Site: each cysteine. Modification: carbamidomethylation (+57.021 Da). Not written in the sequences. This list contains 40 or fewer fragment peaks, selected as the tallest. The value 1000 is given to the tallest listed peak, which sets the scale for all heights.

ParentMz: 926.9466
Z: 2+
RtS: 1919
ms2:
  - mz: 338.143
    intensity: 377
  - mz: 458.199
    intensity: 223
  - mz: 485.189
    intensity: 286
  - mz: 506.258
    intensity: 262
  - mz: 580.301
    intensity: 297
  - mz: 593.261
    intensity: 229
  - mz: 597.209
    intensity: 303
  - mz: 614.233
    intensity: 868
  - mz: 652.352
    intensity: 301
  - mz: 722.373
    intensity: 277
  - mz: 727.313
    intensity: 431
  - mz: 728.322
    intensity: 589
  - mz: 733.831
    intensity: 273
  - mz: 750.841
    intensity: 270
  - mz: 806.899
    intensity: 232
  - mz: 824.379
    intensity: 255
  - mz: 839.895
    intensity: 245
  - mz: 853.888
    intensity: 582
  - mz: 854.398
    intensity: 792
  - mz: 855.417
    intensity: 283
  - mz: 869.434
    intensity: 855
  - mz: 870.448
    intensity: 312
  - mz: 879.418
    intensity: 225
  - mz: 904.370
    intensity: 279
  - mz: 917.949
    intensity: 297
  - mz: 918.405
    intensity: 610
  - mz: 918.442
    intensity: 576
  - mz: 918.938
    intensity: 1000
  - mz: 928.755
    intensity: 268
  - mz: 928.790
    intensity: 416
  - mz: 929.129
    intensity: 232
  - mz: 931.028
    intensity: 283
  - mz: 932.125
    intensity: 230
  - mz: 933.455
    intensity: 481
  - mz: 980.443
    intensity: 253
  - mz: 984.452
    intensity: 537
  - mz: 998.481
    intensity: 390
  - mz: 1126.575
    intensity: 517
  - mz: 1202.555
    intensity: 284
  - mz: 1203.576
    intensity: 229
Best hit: PGSNEEIKEFAAGYNVK
Estimated confidence: firm, 99%
Formula: C82H125N21O28; Bonds covered: 9 of 16; Termini: one end was not made by the enzyme; Order taken from the database: P1-E5, G13-V16
Interpreted peaks:
580.301 → y5
722.373 → y7
869.434 → y8
998.481 → y9
1126.575 → y10
485.189 → b5
614.233 → b6
727.313 → b7
855.417 → b8
984.452 → b9
1202.555 → b11
853.888 → b16^2+
506.258 → y4-NH3
338.143 → b4-H2O
597.209 → b6-NH3
593.261 → b11-NH3^2+
917.949 → precursor-H2O^2+

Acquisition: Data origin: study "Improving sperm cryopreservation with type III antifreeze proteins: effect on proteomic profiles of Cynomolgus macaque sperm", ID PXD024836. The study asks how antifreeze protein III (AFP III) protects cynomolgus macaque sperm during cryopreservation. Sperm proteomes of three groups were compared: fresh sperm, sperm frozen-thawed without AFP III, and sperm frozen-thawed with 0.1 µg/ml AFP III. Protein cleavage by trypsin. Run on timsTOF Pro.